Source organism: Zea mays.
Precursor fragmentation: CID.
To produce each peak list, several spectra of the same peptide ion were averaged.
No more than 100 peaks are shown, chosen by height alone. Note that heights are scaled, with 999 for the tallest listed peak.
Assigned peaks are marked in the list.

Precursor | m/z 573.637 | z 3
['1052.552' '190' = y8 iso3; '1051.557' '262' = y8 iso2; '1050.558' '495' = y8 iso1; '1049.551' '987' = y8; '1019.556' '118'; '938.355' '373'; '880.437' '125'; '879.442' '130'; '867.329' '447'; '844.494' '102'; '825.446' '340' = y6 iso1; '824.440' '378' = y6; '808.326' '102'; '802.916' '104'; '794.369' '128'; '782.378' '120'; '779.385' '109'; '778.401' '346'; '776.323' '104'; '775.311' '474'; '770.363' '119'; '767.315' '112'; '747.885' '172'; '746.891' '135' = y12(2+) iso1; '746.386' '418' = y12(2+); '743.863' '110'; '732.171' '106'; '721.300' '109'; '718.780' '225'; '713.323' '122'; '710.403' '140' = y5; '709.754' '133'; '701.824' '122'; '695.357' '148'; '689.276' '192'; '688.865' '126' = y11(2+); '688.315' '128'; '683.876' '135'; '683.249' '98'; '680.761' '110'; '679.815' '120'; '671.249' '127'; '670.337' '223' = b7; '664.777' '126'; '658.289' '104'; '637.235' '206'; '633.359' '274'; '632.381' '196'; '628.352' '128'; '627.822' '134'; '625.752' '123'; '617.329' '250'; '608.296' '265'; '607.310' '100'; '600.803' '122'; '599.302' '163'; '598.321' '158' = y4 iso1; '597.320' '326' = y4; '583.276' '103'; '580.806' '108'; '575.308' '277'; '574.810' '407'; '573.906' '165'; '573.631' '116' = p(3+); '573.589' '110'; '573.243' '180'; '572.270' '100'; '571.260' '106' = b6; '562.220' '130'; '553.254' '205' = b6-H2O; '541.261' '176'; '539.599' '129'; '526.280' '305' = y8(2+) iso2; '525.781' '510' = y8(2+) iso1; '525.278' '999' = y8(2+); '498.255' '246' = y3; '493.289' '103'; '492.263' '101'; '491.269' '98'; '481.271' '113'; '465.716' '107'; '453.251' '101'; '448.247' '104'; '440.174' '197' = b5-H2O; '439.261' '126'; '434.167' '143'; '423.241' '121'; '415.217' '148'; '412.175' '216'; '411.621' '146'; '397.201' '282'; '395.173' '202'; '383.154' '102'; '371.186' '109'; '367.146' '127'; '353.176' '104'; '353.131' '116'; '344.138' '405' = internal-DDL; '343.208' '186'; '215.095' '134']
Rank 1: AGVDDLVPQNIVWHR [almost certain]
Modifications: none
Matched intensity: 37%
Stretches of unproven order: A1-V3, D5-L6, P8-Q9, W13-R15